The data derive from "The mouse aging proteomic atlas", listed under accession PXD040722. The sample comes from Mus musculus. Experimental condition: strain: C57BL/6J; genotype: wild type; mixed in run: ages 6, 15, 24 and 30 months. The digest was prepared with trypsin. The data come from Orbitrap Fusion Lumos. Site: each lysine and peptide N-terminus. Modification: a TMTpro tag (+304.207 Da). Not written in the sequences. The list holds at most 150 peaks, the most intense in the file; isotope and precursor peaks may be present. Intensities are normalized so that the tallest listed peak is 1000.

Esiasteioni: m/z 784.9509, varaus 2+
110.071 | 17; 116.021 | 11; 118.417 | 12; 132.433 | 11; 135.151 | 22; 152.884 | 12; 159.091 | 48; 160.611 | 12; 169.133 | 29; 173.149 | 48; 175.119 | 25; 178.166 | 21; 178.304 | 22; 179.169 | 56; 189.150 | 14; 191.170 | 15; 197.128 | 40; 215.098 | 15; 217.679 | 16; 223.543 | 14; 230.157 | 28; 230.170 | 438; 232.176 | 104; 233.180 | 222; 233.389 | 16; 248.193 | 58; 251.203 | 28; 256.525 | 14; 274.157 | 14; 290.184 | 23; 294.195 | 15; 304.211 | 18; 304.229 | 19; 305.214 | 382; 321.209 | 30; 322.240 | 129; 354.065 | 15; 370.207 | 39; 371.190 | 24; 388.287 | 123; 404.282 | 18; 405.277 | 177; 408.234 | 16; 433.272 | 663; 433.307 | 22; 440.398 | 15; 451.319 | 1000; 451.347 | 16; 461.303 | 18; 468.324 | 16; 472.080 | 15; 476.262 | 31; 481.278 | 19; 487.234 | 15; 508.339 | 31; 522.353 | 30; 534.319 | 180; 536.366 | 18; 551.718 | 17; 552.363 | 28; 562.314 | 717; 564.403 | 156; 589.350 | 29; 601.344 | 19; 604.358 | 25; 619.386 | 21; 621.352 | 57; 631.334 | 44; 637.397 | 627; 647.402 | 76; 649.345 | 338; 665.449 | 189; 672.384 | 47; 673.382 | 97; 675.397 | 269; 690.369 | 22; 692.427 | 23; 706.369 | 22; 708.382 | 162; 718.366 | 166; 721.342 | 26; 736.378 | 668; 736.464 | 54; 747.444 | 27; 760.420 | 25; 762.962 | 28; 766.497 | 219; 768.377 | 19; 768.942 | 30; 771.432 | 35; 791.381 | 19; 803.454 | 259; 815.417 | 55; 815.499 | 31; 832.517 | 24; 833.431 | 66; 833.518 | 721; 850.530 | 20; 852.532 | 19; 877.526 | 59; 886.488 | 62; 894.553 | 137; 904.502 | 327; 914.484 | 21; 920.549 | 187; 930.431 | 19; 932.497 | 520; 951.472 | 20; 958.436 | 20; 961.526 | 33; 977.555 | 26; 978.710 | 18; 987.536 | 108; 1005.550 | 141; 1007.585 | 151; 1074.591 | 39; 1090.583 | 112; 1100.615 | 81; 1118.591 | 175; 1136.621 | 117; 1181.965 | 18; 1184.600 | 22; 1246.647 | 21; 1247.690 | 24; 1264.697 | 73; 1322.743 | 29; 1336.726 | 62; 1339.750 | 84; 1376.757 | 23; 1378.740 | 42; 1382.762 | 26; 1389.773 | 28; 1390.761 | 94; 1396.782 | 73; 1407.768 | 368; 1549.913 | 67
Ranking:
* QESSPVWK (0.99)
Modifications: only the fixed ones
Molecular formula: C59[13C]14H115N13[15N]4O20
Calculated mass: 1567.8855 Da
Precursor mass error: +1.1 ppm
Explained intensity: 57%
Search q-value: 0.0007
Protein: Methylmalonyl-CoA epimerase, mitochondrial (Mcee, Q9D1I5)
Protein positions: 39-46
Organism: Mus musculus
Precursor neutral mass: 1567.887 Da
Annotated peaks: 135.151 -> reporter, 159.091 -> immonium W, 169.133 -> internal PV-28, 197.128 -> internal PV, 305.214 -> whole tag, 371.190 -> internal SSPV, 405.277 -> a1, 433.272 -> b1, 433.307 -> y1-18, 451.319 -> y1, 534.319 -> a2, 562.314 -> b2, 619.386 -> y2-18, 621.352 -> a3, 631.334 -> b3-18, 637.397 -> y2, 649.345 -> b3, 708.382 -> a4, 718.366 -> b4-18, 736.378 -> b4, 736.464 -> y3, 815.417 -> b5-18, 833.431 -> b5, 833.518 -> y4, 904.502 -> a6, 914.484 -> b6-18, 920.549 -> y5, 932.497 -> b6, 1007.585 -> y6, 1136.621 -> y7